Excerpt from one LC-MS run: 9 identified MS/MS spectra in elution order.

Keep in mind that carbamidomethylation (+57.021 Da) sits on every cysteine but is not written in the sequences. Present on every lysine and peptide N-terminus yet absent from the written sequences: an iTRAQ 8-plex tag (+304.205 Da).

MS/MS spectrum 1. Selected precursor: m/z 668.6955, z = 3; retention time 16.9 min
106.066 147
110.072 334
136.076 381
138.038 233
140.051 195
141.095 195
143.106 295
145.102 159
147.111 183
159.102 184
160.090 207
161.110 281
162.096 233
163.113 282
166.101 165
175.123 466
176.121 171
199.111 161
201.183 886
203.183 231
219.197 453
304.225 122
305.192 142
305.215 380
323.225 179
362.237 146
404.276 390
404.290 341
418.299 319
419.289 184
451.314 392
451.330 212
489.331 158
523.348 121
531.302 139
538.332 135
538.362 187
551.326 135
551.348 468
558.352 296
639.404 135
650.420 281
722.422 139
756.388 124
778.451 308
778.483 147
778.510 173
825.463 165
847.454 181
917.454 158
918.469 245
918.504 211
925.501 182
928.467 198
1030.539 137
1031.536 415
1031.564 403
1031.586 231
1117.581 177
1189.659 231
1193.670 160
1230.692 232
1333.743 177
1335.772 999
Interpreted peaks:
451.314  y1
639.404  y3
825.463  y5
404.276  b1
551.348  b2
650.420  b3
778.483  b4
523.348  a2
305.215  tag ion
Sequence: VFVQVNTSGETSK, probability 90%
Modified residues: only the fixed ones
Formula: C74[13C]14H146N22[15N]2O28
Calculated mass: 2003.1149 Da
Cleavages seen: 7 of 12
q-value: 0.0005

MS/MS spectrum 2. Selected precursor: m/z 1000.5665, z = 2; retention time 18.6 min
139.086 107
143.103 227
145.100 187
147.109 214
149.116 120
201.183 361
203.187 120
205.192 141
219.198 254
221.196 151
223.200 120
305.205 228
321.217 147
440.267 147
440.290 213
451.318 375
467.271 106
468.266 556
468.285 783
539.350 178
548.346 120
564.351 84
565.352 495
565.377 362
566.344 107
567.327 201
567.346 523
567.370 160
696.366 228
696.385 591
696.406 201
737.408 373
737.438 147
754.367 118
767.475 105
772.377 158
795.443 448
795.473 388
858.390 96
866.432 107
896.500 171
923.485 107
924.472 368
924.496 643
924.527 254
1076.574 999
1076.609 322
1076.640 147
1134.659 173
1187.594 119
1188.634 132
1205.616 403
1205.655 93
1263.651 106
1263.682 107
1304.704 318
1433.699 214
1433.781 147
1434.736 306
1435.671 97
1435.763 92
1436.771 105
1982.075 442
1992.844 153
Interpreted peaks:
451.318  y1
565.352  y2
737.408  y4
1076.574  y7
1205.616  y8
1304.704  y9
567.346  b2
696.385  b3
795.443  b4
924.496  b5
1263.682  b8
440.290  a1
539.350  a2
896.500  a5
Sequence: YVEVEPLEGDNK, probability 99%
Modified residues: only the fixed ones
Formula: C75[13C]14H142N20[15N]2O29
Calculated mass: 1999.0723 Da
Cleavages seen: 7 of 11
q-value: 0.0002

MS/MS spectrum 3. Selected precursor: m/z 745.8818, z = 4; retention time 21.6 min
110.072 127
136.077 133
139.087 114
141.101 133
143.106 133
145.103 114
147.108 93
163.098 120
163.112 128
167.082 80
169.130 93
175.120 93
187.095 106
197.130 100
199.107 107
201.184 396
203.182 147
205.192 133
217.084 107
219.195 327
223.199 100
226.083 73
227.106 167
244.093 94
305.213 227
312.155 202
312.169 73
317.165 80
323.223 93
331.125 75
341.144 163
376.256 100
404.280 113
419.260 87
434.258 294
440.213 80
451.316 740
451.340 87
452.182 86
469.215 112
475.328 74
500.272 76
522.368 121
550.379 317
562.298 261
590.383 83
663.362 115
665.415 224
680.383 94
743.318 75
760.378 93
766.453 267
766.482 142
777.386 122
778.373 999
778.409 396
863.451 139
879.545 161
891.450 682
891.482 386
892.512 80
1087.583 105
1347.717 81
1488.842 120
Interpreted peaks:
451.316  y1
550.379  y2
665.415  y3
766.453  y4
879.545  y5
1347.717  y9
434.258  b1
663.362  b3
778.373  b4
891.482  b5
1087.583  b7
760.378  b4-H2O
312.155  internal PVD
331.125  internal DQS
341.144  internal PEN
440.213  internal PVDQ
305.213  tag ion
Sequence: EQTDLPVDQSESPENQLTDVK, probability 99%
Modified residues: only the fixed ones
Formula: C112[13C]14H206N32[15N]2O48
Calculated mass: 2979.5134 Da
Cleavages seen: 11 of 20
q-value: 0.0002

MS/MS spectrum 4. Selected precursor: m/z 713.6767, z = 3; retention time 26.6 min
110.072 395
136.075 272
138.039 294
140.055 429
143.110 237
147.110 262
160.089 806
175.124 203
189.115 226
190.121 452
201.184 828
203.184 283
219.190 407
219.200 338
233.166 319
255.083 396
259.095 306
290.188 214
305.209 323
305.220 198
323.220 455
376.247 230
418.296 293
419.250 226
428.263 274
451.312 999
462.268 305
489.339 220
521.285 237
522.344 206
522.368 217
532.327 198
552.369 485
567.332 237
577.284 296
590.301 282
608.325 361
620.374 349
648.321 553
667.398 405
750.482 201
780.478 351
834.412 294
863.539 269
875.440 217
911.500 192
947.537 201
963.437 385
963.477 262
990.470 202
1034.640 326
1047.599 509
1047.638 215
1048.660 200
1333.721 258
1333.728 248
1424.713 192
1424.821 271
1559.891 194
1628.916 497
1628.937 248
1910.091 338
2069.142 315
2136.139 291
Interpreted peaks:
462.268  y4
577.284  y5
648.321  y6
990.470  y9
521.285  b2
608.325  b3
834.412  b5
590.301  b3-H2O
Sequence: SESPEEVSDNLADSLSR, probability 90%
Modified residues: only the fixed ones
Formula: C80[13C]7H143N24[15N]O37
Calculated mass: 2138.0282 Da
Cleavages seen: 7 of 16
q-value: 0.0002

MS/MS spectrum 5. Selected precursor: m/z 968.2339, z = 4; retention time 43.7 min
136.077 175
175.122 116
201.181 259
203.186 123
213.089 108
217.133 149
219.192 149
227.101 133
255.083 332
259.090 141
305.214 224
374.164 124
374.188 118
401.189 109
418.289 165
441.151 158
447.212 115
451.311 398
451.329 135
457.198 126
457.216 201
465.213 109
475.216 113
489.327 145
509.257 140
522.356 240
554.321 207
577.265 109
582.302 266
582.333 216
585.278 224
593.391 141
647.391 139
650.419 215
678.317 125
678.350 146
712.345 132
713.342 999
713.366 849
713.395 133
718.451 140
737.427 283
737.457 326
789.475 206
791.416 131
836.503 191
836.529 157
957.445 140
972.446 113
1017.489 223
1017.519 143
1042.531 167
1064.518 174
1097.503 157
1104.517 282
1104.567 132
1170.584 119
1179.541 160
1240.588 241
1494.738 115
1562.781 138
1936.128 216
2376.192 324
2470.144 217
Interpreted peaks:
175.122  y1
678.317  y6
791.416  y7
1017.489  y9
509.257  y9++
1104.517  y10
1494.738  y13
2470.144  y22
713.366  b4
1240.588  b9-H2O
1179.541  b20-H2O++
554.321  a3
465.213  internal PETH
136.077  Imm-Y
305.214  tag ion
Sequence: GGYMPFETAAALDDPETHPANLYSPEITAAMER, probability 90%
Modified residues: only the fixed ones
Formula: C163[13C]7H257N42[15N]O56S2
Calculated mass: 3868.8231 Da
Cleavages seen: 8 of 32
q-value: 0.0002

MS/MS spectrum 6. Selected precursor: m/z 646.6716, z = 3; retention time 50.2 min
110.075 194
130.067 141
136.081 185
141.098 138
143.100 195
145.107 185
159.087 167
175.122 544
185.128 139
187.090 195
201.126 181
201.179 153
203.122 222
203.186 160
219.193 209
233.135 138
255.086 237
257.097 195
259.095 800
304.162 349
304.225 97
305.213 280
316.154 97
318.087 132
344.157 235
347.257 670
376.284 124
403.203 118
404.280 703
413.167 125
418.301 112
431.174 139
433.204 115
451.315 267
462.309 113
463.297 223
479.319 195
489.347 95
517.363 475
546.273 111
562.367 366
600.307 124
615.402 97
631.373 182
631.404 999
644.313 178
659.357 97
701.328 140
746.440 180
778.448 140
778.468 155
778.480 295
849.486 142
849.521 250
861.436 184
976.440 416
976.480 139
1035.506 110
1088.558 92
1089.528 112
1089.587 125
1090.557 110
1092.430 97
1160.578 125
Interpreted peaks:
175.122  y1
304.162  y2
433.204  y3
861.436  y7
976.440  y8
1089.528  y9
1160.578  y10
404.280  b1
517.363  b2
631.404  b3
778.480  b4
849.521  b5
376.284  a1
431.174  internal IDDS
305.213  tag ion
Sequence: VLNFAIDDSILEER, probability 99%
Modified residues: only the fixed ones
Formula: C79[13C]7H140N21[15N]O28
Calculated mass: 1937.0413 Da
Cleavages seen: 10 of 13
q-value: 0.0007

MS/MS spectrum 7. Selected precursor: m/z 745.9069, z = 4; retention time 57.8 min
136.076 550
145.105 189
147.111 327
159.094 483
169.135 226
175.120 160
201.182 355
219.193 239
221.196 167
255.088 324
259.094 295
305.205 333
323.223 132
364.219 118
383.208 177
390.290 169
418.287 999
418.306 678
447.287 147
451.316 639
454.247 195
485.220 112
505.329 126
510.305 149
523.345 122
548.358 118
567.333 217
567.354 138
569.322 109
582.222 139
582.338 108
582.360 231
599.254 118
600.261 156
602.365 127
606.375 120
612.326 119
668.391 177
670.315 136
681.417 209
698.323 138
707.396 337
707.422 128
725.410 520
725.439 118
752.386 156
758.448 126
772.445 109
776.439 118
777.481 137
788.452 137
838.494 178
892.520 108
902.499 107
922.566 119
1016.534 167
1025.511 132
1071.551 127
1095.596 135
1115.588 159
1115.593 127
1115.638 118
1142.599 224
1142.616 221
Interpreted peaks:
451.316  y1
582.360  y2
681.417  y3
922.566  y5
505.329  b2
606.375  b3
707.422  b4
1071.551  b7
1142.599  b8
776.439  b5-H2O
136.076  Imm-Y
Sequence: TVTTSYNALFLGSANTLLQVMK, probability 90%
Modified residues: only the fixed ones
Formula: C120[13C]14H222N32[15N]2O39S
Calculated mass: 2979.6565 Da
Cleavages seen: 9 of 21
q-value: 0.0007

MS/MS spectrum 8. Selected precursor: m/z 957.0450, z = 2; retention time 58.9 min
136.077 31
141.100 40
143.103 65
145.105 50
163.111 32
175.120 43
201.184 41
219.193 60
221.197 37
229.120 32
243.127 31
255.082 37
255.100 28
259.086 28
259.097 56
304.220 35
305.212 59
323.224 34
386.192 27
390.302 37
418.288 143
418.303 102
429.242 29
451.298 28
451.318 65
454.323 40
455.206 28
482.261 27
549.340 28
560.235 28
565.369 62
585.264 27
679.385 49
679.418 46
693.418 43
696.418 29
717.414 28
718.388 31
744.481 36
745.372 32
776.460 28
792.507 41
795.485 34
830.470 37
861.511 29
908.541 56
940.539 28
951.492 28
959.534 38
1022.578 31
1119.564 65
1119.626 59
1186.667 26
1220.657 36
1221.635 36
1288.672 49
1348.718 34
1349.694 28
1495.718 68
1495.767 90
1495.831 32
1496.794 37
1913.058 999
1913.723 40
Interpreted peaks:
175.120  y1
1220.657  y10
1348.718  y11
1495.767  y12
418.303  b1
565.369  b2
693.418  b3
1119.626  b7
776.460  b4-H2O
390.302  a1
1913.058  precursor
305.212  tag ion
Sequence: LFQTPVEIMEVFR, probability 90%
Modified residues: only the fixed ones
Formula: C82[13C]7H141N20[15N]O23S
Calculated mass: 1912.0435 Da
Cleavages seen: 5 of 12
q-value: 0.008

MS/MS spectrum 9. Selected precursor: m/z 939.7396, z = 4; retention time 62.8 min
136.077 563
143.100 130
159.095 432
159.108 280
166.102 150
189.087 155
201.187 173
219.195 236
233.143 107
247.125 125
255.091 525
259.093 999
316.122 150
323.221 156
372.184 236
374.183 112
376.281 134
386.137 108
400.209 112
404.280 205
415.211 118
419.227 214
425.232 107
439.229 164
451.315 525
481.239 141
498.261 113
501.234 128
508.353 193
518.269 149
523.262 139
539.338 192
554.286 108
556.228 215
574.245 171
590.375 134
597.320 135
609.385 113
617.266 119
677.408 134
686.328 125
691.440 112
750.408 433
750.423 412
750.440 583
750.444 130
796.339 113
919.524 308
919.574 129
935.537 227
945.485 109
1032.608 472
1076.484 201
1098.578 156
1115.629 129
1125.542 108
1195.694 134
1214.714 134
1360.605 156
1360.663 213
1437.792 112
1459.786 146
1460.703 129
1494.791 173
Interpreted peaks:
451.315  y1
750.423  y4
404.280  b1
590.375  b3
691.440  b4
919.524  b6
1032.608  b7
1195.694  b8
1437.792  b10
1494.791  b11
376.281  a1
136.077  Imm-Y
159.095  Imm-W
Sequence: VSVTIDIYNQGTSTAYDVSLTDDGWPSDK, probability 90%
Modified residues: only the fixed ones
Formula: C151[13C]14H255N39[15N]2O58
Calculated mass: 3754.8675 Da
Cleavages seen: 10 of 28
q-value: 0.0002

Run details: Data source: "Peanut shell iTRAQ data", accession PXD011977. The sample was prepared from Arachis hypogaea. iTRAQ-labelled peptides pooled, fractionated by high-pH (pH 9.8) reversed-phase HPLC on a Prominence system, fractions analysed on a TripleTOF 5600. The sample: run type: fraction series; material: shell; extract: high-pH reversed-phase peptide fraction; itraq channels: mixed treatment conditions. Protease for the digest: trypsin. Mass spectrometer: TripleTOF 5600.